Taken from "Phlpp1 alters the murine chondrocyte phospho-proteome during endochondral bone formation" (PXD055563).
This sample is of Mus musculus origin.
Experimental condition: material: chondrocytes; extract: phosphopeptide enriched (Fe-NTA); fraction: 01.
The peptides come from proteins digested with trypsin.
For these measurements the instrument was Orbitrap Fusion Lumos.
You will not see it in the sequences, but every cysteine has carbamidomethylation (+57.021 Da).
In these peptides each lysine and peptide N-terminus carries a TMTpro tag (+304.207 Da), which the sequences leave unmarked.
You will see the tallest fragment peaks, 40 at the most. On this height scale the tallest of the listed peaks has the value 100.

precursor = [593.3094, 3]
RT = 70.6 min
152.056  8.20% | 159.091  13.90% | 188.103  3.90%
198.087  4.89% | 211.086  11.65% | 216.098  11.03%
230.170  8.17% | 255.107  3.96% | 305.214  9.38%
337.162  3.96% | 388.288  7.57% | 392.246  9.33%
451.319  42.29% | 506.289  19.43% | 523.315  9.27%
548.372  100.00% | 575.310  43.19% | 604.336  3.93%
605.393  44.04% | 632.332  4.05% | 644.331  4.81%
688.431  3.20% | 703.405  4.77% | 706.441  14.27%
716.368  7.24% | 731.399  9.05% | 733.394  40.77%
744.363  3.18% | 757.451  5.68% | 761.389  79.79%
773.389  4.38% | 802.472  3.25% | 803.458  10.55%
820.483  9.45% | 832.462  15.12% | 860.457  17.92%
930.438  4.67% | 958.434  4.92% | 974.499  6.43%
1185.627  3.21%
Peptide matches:
1) SNS[+79.9663]WVNTGPK: 0.99
PTMs: phosphorylation on S3
Calculated mass: 1776.9057 Da
Precursor mass error: +0.4 ppm
Explained intensity: 74%
Source protein: Dedicator of cytokinesis protein 7 (Dock7, Q8R1A4)
Protein positions: 927-936
Order taken from the database: S3-V5
Assignments: 159.091 -> imm. W, 188.103 -> int(NT-CO), 198.087 -> int(NT-H2O), 216.098 -> int(NT), 305.214 -> whole tag, 392.246 -> b1, 451.319 -> y1, 506.289 -> b2, 548.372 -> y2, 575.310 -> b3-H3PO4, 605.393 -> y3, 688.431 -> y4-H2O, 706.441 -> y4, 761.389 -> b4-H3PO4, 802.472 -> y5-H2O, 803.458 -> y5-NH3, 820.483 -> y5, 860.457 -> b5-H3PO4, 930.438 -> a5, 958.434 -> b5, 974.499 -> b6-H3PO4